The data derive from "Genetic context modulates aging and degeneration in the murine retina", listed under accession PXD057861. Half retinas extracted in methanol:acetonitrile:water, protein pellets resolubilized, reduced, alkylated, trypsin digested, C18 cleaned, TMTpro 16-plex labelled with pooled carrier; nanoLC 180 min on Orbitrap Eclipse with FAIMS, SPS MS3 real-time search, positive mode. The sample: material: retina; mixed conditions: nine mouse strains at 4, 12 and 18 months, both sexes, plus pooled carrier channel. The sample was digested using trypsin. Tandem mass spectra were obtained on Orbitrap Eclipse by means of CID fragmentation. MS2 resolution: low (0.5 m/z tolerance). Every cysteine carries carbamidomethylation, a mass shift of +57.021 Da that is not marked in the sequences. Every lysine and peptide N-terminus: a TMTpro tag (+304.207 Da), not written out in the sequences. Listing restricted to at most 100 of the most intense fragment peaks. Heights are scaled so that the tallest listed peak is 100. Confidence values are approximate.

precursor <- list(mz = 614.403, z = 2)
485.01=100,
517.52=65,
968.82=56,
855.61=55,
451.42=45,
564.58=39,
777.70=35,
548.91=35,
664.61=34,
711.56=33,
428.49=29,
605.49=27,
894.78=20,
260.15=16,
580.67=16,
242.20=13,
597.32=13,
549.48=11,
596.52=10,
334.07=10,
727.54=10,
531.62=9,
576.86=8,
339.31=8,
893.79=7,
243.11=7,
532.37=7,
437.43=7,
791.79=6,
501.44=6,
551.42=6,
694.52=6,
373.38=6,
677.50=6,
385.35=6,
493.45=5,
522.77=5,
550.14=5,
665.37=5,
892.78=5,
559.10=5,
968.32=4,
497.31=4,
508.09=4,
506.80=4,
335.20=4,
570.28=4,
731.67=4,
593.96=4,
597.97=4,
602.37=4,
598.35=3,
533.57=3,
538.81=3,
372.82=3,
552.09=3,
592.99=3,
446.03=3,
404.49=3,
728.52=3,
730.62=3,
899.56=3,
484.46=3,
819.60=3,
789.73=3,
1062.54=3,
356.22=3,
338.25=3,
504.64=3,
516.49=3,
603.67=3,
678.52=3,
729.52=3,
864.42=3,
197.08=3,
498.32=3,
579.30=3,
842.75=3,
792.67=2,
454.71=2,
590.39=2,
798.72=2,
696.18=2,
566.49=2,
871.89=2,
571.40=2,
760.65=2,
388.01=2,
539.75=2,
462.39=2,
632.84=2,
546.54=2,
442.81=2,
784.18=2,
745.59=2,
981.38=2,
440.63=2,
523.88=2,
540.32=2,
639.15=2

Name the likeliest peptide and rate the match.
LVPLQIQL
Estimated probability: 0.95

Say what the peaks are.
mz,ion
242.20,y2-H2O
260.15,y2
373.38,y3
501.44,y4
517.52,b2
596.52,b3-H2O
597.32,y5-NH3 or b3-NH3
605.49,precursor-H2O^2
694.52,y6-NH3
711.56,y6
727.54,b4
728.52,b4 13C
855.61,b5
968.82,b6

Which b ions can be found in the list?
b2, b4, b5 and b6.

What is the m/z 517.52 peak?
It is b2 at m/z 517.52: the first 2 residues (LV), charge 1+.

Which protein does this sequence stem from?
Isochorismatase domain-containing protein 1 (Isoc1, Q91V64), residues 96 to 103.